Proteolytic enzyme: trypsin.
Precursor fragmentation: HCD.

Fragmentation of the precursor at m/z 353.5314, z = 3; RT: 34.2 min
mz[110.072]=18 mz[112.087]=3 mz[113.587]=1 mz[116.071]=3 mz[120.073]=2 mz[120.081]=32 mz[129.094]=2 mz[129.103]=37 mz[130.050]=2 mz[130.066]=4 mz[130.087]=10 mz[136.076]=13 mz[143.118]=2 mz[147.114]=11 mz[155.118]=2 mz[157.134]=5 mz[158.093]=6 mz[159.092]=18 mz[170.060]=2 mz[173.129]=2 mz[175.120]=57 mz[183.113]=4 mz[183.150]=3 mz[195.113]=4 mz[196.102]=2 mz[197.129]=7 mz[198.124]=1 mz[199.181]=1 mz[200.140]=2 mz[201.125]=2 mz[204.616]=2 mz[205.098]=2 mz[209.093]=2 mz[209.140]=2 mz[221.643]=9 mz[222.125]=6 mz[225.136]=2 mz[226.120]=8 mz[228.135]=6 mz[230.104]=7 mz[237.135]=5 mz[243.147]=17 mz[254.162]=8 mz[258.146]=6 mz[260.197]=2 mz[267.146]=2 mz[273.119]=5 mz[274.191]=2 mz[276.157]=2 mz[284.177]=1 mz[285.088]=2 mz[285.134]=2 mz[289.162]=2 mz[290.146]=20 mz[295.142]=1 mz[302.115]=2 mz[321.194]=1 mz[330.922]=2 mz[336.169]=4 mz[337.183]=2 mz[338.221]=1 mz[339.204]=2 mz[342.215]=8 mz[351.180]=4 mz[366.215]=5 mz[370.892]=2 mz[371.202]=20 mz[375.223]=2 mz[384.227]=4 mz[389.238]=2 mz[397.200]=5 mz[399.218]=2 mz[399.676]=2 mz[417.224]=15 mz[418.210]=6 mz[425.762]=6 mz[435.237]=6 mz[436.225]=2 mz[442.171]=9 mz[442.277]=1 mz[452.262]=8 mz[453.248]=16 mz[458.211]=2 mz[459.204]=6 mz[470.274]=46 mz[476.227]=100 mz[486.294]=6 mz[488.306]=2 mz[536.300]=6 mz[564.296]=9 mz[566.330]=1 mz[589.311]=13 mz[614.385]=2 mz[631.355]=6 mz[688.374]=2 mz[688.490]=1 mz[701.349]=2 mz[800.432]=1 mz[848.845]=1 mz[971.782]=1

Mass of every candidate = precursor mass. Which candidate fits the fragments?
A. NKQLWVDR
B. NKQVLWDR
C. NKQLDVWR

B, peptide NKQVLWDR. The b and y ions that match come to 6 for A, 8 for B and 4 for C.

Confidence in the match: high
Ion assignments: 175.120 (y1) | 290.146 (y2) | 476.227 (y3) | 589.311 (y4) | 688.374 (y5) | 243.147 (b2) | 371.202 (b3) | 470.274 (b4) | 158.093 (y1-NH3) | 273.119 (y2-NH3) | 458.211 (y3-H2O) | 459.204 (y3-NH3) | 230.104 (y3-NH3^2) | 225.136 (b2-H2O) | 226.120 (b2-NH3) | 452.262 (b4-H2O) | 453.248 (b4-NH3) | 566.330 (b5-NH3) | 442.277 (a4) | 200.140 (int. QV-CO) | 228.135 (int. QV) | 302.115 (int. WD) | 112.087 (imm R-NH3) | 159.092 (imm W)